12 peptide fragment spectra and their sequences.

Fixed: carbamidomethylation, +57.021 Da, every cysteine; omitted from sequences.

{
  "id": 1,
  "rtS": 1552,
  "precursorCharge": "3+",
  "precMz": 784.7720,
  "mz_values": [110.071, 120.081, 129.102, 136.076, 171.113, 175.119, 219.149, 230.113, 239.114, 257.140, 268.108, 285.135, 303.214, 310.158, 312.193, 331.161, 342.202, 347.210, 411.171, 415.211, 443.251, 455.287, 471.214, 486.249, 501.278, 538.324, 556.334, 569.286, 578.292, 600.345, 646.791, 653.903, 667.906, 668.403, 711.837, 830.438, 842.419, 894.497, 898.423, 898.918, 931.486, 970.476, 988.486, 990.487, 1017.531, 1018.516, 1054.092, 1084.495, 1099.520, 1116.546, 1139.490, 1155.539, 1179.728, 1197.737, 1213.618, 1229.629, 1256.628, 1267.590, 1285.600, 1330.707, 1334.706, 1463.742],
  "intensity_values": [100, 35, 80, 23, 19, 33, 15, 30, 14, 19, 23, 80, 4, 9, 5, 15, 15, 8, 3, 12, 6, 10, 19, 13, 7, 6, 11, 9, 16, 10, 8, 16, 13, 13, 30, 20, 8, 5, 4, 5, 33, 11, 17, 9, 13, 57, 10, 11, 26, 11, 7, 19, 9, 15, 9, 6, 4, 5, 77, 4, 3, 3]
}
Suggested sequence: FVIKRPELLTHSTTEVTQPR (highly likely)
Identified fragments: 110.071 H immonium, 1018.516 y9, 120.081 F immonium, 931.486 y8, 175.119 y1, 830.438 y7, 578.292 y10++, 219.149 a2, 1197.737 b10, 668.403 b11++ iso1, 667.906 b11++, 600.345 y5, 569.286 y10-H2O++, 1179.728 b10-H2O, 501.278 y4, 1256.628 y11

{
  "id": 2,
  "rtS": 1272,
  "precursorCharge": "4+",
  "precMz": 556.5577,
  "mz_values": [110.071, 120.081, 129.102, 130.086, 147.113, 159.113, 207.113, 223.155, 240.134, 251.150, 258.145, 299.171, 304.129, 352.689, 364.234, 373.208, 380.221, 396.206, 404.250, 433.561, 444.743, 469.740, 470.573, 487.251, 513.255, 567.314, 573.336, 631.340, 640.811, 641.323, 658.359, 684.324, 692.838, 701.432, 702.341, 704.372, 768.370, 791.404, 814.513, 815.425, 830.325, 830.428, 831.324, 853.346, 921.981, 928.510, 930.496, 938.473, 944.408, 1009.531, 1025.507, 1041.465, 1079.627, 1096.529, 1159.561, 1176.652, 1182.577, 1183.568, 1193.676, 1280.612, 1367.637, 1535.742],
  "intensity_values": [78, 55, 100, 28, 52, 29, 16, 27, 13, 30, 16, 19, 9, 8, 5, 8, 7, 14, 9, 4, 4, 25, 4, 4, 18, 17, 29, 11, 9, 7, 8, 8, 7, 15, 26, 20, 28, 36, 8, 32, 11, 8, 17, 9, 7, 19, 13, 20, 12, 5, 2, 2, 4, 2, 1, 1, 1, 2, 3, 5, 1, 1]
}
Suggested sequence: HLISSLQNHNHQLKGEVLR (highly likely)
Identified fragments: 110.071 H immonium, 251.150 b2, 573.336 y5, 223.155 a2, 701.432 y6, 930.496 y16++, 658.359 y17+++, 814.513 y7, 921.981 y16-NH3++, 641.323 b11++, 364.234 b3, 470.573 b12+++, 1079.627 y9, 1193.676 y10, 1176.652 y10-NH3

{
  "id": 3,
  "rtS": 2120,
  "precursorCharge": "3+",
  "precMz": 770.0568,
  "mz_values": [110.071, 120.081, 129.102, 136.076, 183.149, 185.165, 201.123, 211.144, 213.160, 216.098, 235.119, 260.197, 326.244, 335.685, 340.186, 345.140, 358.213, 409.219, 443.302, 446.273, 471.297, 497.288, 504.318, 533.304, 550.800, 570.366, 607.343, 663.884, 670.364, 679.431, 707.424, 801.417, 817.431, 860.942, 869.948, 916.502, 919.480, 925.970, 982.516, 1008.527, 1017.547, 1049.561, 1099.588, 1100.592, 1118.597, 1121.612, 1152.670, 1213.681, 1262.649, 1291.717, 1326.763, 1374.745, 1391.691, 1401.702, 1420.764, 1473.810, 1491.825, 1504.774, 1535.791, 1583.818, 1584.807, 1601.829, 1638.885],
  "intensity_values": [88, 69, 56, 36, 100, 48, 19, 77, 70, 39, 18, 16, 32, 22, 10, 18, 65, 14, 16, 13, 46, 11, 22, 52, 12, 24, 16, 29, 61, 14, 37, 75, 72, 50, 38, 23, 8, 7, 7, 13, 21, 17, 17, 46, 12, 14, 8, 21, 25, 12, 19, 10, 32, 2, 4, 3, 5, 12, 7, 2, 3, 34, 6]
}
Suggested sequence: SQELESVDEGLLQFCANKLK (highly likely)
Identified fragments: 120.081 F immonium, 129.102 y1-H2O, 216.098 b2, 345.140 b3, 260.197 y2, 1121.612 y9, 1008.527 y8, 1291.717 y11, 982.516 y17++, 925.970 y16++, 1535.791 y13, 1420.764 y12

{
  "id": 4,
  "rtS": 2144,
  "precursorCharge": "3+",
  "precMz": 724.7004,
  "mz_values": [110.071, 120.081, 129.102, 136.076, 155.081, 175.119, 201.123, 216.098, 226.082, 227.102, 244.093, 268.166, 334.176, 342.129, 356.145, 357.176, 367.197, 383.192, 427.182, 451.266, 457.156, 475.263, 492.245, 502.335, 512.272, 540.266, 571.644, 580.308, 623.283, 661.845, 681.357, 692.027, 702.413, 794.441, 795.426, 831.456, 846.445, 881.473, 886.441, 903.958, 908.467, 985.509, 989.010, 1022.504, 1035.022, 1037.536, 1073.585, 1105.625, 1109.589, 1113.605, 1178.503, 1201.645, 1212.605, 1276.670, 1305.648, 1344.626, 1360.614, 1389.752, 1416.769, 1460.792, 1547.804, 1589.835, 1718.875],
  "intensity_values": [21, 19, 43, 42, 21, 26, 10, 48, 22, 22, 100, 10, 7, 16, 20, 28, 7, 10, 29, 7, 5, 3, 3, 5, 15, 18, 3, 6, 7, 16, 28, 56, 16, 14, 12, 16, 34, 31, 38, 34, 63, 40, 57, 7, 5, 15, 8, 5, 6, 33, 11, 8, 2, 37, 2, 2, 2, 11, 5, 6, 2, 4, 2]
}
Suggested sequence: NEIPEEALYKVYTFNSVR (almost certain)
Identified fragments: 244.093 b2, 908.467 y15++, 216.098 a2, 136.076 Y immonium, 985.509 y8, 886.441 y7, 1276.670 y10, 1113.605 y9, 427.182 int. PEEA, 357.176 b3, 175.119 y1, 227.102 int. PE, 226.082 b2-H2O, 356.145 int. PEE, 120.081 F immonium, 540.266 int. PEEAL, 795.426 y13++, 1389.752 y11, 1460.792 y12, 1589.835 y13, 475.263 y4, 1718.875 y14

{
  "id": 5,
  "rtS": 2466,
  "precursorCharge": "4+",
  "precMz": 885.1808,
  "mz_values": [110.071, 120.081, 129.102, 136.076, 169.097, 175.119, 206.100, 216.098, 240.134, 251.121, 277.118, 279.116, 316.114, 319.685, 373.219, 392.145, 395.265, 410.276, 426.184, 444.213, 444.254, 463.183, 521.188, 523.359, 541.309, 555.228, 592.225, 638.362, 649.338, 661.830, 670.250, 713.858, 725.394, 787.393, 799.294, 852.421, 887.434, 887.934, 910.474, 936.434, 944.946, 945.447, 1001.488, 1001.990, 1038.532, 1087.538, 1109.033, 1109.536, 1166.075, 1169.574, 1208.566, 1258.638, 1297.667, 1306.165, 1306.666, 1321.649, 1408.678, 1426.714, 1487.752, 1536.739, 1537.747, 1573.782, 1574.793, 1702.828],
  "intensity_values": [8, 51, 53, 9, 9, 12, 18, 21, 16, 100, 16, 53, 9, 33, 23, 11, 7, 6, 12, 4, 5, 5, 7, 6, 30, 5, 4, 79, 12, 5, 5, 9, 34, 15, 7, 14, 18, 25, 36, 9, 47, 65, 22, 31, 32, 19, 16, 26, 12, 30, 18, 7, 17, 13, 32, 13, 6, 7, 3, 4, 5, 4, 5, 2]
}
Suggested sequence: MFFEDEKPALLSQIDAEFEKMQGQSPPAPTR (almost certain)
Identified fragments: 251.121 a2, 638.362 y6, 945.447 y17++ iso1, 279.116 b2, 120.081 F immonium, 944.946 y17++, 910.474 y9, 725.394 y7, 319.685 y6++, 1038.532 y10, 1306.666 y24++ iso1, 1001.990 y18++ iso1, 541.309 y5, 1169.574 y11, 1109.536 y20++ iso1, 887.934 y16++ iso1, 373.219 y3, 1001.488 y18++, 216.098 int. SQ, 887.434 y16++, 1208.566 b10, 1297.667 y12, 277.118 int. FE, 1109.033 y20++, 787.393 y14++, 852.421 y30++++, 1321.649 b11, 1306.165 y24++, 426.184 b3, 175.119 y1, 649.338 y12++, 392.145 int. FED, 316.114 int. DAE, 936.434 y17-NH3++, 713.858 y13++, 169.097 int. PA, 1426.714 y13, 799.294 b6, 395.265 int. PALL, 521.188 int. FEDE, 1408.678 b12, 410.276 int. KPAL, 1537.747 b13 iso1, 444.254 y4, 1574.793 y14 iso1, 463.183 int. DAEF, 670.250 b5, 555.228 b4, 1573.782 y14, 1536.739 b13, 1702.828 y15

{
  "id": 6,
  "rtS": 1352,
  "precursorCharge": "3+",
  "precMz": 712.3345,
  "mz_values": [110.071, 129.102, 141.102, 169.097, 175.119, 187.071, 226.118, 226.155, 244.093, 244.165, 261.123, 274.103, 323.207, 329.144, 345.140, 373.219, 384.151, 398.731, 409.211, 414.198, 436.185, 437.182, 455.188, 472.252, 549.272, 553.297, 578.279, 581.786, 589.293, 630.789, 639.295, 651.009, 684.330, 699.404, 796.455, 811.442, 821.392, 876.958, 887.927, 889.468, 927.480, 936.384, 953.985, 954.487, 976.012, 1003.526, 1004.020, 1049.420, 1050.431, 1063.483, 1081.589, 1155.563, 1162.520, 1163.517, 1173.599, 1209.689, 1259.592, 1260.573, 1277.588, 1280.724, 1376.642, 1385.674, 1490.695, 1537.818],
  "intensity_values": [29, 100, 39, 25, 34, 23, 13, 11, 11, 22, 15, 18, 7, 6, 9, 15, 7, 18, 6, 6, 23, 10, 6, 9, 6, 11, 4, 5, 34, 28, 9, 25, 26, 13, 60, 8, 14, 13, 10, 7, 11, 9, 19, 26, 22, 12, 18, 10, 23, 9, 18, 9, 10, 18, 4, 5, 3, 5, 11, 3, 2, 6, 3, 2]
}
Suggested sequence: ISCGGGINVDVNQHPDGGPGGK (highly likely)
Identified fragments: 129.102 y1-H2O, 110.071 H immonium, 630.789 y13-NH3++, 684.330 y8, 821.392 y9, 1277.588 y13, 887.927 y19++, 639.295 y13++, 472.252 y6, 1063.483 y11, 1260.573 y13-NH3, 581.786 y12++, 1490.695 y15, 1259.592 y13-H2O, 1376.642 y14

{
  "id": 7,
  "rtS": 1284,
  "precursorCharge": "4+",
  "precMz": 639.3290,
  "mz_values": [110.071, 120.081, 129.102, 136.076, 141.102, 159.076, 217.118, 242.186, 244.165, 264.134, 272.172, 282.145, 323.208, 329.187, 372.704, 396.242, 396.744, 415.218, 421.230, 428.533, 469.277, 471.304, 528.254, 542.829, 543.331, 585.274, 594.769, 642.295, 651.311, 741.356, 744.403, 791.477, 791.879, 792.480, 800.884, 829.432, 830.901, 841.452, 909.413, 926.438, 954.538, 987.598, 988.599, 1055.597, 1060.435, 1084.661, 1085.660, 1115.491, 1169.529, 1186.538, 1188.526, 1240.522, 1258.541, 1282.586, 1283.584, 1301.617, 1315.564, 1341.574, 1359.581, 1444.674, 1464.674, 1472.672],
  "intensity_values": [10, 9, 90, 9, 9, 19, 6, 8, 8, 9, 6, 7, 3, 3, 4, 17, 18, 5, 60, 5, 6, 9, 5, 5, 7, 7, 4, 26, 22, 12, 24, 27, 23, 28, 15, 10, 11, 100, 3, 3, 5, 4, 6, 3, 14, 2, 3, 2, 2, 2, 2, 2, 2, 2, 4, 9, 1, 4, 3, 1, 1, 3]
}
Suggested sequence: IKGDAMGRVDEEPTTLPSGEAKPR (highly likely)
Identified fragments: 841.452 y8, 421.230 y8++, 744.403 y7, 791.879 b15-H2O++, 651.311 b12++, 800.884 b15++, 741.356 b14-H2O++, 829.432 b8, 141.102 b3-H2O++, 471.304 y4, 1301.617 b12, 242.186 b2, 272.172 y2, 415.218 b8++, 954.538 y9, 372.704 y7++, 329.187 y6++

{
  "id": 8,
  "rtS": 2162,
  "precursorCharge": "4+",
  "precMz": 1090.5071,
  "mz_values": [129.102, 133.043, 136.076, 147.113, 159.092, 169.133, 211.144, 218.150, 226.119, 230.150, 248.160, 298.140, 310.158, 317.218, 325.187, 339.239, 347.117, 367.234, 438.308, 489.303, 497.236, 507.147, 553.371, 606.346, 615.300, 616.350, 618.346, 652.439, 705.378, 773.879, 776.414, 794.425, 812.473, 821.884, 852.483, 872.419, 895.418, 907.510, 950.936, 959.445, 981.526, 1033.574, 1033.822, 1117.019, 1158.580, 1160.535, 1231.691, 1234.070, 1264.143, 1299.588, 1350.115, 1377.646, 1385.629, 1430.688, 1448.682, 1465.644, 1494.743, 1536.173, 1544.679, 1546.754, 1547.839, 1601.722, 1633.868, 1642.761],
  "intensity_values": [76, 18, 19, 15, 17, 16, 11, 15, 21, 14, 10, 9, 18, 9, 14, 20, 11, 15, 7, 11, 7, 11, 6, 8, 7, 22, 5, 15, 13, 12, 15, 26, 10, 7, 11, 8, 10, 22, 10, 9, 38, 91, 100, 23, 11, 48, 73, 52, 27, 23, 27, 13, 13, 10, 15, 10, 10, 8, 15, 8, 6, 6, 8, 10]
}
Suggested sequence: LTKPIVCWCIGTCATMFSSEVQFGHAGACANQASETAVAK (almost certain)
Identified fragments: 129.102 y1-H2O, 1234.070 y24++, 1160.535 y23++, 981.526 b8-NH3, 1350.115 y26++, 1299.588 y25++, 1117.019 y22++, 339.239 int. KPI, 133.043 C(cam) immonium, 159.092 W immonium, 652.439 b6, 147.113 y1, 218.150 y2, 1448.682 y15, 1544.679 y30++, 776.414 y8, 230.150 int. TK, 705.378 y7, 1377.646 y14, 1385.629 y27++, 1158.580 b9, 347.117 int. CW, 489.303 y5, 507.147 int. CWC, 211.144 int. PI, 1465.644 y28++, 812.473 b7, 895.418 y18++, 950.936 y19-NH3++, 1642.761 y17, 959.445 y19++, 317.218 y3, 1536.173 y30-NH3++, 872.419 b15-H2O++, 438.308 int. KPIV, 821.884 y17++, 553.371 b5, 618.346 y6

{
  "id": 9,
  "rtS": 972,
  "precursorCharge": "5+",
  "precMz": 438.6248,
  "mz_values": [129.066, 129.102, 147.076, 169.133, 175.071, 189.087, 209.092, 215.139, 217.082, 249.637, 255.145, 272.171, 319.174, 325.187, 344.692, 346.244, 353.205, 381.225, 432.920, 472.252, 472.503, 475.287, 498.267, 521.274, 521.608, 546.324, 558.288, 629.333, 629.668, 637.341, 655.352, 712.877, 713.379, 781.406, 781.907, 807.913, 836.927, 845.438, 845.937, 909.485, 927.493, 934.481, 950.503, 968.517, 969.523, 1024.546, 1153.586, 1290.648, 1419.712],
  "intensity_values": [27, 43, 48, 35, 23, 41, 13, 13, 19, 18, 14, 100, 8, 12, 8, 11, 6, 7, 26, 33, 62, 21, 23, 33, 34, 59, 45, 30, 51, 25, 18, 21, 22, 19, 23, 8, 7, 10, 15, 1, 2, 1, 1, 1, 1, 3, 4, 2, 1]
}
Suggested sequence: SSEPVQHEESIRKPSPEPR (highly likely)
Identified fragments: 272.171 y2, 629.668 y16+++ iso1, 147.076 a2, 521.608 y13+++ iso1, 521.274 y13+++, 629.333 y16+++, 175.071 b2, 781.907 y13++ iso1, 498.267 y4, 713.379 y12++ iso1, 712.877 y12++, 781.406 y13++, 249.637 y4++, 845.937 y14++ iso1, 255.145 y2-NH3, 325.187 int. PVQ, 845.438 y14++, 836.927 y14-NH3++

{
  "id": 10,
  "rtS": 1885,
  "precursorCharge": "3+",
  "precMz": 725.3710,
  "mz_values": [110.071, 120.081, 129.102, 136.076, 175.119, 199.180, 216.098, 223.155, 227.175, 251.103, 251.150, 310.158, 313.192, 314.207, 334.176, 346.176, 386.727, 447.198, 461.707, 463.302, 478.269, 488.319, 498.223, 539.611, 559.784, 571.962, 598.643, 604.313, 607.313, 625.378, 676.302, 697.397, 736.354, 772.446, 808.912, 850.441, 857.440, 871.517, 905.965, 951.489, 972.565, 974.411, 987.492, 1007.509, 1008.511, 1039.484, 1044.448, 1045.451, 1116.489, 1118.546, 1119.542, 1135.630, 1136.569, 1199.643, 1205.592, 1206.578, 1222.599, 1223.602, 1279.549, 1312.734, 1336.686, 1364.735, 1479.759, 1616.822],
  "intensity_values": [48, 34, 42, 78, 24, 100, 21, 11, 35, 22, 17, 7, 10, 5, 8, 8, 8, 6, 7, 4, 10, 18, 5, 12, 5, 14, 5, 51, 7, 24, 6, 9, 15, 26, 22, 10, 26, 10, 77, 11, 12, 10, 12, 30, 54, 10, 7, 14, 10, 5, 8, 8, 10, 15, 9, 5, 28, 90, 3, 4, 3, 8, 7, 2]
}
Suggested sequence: YSIPPHDTQYTVFHSLIR (almost certain)
Identified fragments: 199.180 int. LI-CO, 136.076 Y immonium, 905.965 y15++, 604.313 y15+++, 110.071 H immonium, 227.175 int. LI, 120.081 F immonium, 772.446 y6, 857.440 y14++, 175.119 y1, 625.378 y5, 808.912 y13++, 251.103 b2, 488.319 y4, 972.565 y8, 871.517 y7, 313.192 y5++, 478.269 y8-NH3++, 1039.484 b9, 346.176 b3-H2O, 1135.630 y9, 1364.735 y11, 386.727 y6++, 1479.759 y12, 676.302 int. PPHDTQ, 447.198 int. PPHD, 314.207 int. SLI, 1616.822 y13

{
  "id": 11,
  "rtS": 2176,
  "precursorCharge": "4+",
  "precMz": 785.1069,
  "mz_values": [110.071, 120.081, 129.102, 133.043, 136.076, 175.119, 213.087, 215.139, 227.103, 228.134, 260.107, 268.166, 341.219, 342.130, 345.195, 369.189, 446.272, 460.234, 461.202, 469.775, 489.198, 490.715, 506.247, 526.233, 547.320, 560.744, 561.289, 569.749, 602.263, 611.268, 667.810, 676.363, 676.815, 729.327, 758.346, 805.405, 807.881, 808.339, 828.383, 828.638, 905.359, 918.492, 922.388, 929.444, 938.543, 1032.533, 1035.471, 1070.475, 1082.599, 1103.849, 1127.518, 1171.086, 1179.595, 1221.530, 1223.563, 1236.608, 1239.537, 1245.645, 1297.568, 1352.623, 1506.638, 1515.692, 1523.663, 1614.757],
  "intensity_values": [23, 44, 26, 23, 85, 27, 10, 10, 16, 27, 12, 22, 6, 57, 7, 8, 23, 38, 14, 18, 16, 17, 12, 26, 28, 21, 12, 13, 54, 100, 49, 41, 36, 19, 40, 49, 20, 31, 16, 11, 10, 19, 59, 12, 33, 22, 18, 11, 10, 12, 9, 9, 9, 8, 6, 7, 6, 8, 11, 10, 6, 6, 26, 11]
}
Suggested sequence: RPDHPDFDASTLYVPEDFLNSCTPGMR (almost certain)
Identified fragments: 611.268 b11-H2O++, 136.076 Y immonium, 922.388 y8, 342.130 int. PED, 667.810 b12-H2O++, 120.081 F immonium, 758.346 b13++, 460.234 y4, 676.815 b12++, 808.339 y7, 175.119 y1, 228.134 int. LN, 526.233 b9++, 1523.663 y13, 133.043 C(cam) immonium, 110.071 H immonium, 560.744 b10-H2O++, 807.881 b14++, 1035.471 y9, 490.715 b8++, 227.103 int. PE, 489.198 int. PEDF, 569.749 b10++, 506.247 b4, 1614.757 b14, 1297.568 y11, 213.087 int. PD, 1352.623 b12, 215.139 int. TL, 905.359 y8-NH3, 369.189 b3, 1221.530 b11-H2O, 1506.638 y13-NH3, 1239.537 b11, 1515.692 b13

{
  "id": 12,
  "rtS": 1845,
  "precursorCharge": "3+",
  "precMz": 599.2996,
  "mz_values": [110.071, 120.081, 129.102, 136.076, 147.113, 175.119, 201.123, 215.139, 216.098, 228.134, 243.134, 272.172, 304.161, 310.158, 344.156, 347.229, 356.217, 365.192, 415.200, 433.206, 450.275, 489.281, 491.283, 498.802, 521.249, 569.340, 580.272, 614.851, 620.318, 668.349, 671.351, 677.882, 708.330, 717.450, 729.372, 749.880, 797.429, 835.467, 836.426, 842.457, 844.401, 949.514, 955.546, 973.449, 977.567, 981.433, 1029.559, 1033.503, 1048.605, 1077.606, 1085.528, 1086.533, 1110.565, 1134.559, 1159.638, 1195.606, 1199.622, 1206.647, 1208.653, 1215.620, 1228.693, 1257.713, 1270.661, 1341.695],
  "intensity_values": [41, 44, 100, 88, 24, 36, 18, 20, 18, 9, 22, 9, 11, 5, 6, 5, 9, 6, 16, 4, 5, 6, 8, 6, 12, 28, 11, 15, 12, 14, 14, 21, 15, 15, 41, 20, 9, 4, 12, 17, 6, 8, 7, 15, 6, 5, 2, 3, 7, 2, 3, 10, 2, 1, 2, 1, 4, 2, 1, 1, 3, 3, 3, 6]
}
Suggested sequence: [Gln->pyro-Glu]-QSVYEEKLKQFEER (almost certain)
Identified fragments: 136.076 Y immonium, 120.081 F immonium, 175.119 y1, 749.880 y11++, 708.330 y5, 668.349 y10++, 836.426 y6, 580.272 y4, 304.161 y2, 949.514 y7, 433.206 y3, 1077.606 y8, 1206.647 y9

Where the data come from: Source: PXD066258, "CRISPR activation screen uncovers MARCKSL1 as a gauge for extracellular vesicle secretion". Sampled organism(s): Homo sapiens. TurboID streptavidin pull-down gel bands; reduction, alkylation, in-gel trypsin digestion. enzyme=trypsin. Method used for fragmentation: HCD.